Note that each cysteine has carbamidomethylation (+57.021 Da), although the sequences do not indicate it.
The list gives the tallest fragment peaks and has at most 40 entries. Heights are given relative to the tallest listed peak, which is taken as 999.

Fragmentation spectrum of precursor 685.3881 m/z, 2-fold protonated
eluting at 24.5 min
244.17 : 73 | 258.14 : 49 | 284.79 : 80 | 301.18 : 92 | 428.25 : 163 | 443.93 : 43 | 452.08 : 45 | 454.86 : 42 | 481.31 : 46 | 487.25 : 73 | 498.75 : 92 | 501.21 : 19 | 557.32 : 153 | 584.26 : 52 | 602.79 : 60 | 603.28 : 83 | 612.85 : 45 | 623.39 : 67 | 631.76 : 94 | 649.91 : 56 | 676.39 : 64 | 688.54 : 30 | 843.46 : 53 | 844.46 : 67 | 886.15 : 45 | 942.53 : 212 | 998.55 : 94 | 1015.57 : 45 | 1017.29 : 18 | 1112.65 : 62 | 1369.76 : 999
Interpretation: TGVVAVLKN[Deamidated]GEGPK (0.85)
Modified residues: deamidation on N9 | Calculated mass: 1368.7613 Da | Precursor mass error: +0.3 ppm | Explained intensity: 61% | Bonds covered: 6 of 13 | Protein match: N-acyl-L-amino acid amidohydrolase (CCNA_02900, A0A0H3CBR1) | Residues: 85-98
Peak assignments:
* 244.17 = y2
* 258.14 = b3
* 301.18 = y3
* 428.25 = b5
* 487.25 = y5
* 584.26 = y6-H2O
* 676.39 = precursor-H2O(2+)
* 843.46 = y8
* 942.53 = y9
* 1112.65 = y11
* 1369.76 = precursor

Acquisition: The sample is from Caulobacter vibrioides NA1000. Experimental condition: strain: NA1000; medium: PYE. Proteins were subjected to digestion with trypsin. MS instrument: timsTOF Pro.